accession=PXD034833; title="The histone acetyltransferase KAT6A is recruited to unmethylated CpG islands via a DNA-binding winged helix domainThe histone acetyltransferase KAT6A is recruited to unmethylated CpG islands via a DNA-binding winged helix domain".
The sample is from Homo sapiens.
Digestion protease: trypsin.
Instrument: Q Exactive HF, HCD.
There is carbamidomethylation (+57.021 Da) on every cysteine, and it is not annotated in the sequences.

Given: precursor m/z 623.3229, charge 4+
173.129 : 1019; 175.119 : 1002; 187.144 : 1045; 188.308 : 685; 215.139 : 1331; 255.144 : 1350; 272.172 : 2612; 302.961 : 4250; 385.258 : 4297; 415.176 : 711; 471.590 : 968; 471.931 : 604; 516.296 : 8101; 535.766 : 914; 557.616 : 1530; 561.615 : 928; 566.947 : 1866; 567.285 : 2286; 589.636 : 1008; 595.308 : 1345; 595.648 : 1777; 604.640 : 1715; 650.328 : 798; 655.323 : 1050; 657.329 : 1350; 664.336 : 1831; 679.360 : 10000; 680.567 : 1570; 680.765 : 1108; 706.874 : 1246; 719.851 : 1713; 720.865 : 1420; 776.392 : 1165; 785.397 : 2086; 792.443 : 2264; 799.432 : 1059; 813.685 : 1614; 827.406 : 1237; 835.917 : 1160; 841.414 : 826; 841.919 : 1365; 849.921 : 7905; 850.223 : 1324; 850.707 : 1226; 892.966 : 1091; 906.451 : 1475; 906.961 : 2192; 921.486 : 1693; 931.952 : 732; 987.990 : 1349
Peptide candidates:
#1 RLEEEERQKELEEIYMLPR: 0.99
Modified residues: none | Share of listed intensity explained: 63% | Protein: Chromodomain-helicase-DNA-binding protein 1 (CHD1, O14646) | Location: 1054-1072 | Neutral mass: 2489.262 Da
Assigned peaks: 175.119 [y1] | 255.144 [y2-NH3] | 272.172 [y2] | 385.258 [y3] | 516.296 [y4] | 535.766 [b8^2] | 566.947 [b13^3] | 567.285 [b13^3 13C] | 604.640 [b14^3] | 655.323 [b10-H2O^2] | 657.329 [b5] | 664.336 [b10^2] | 679.360 [y5] | 720.865 [b11^2] | 776.392 [b12-H2O^2] | 785.397 [b12^2] | 792.443 [y6] | 841.414 [b13-NH3^2] | 841.919 [b13-NH3^2 13C] | 849.921 [b13^2] | 906.451 [b14^2] | 921.486 [y7] | 987.990 [b15^2]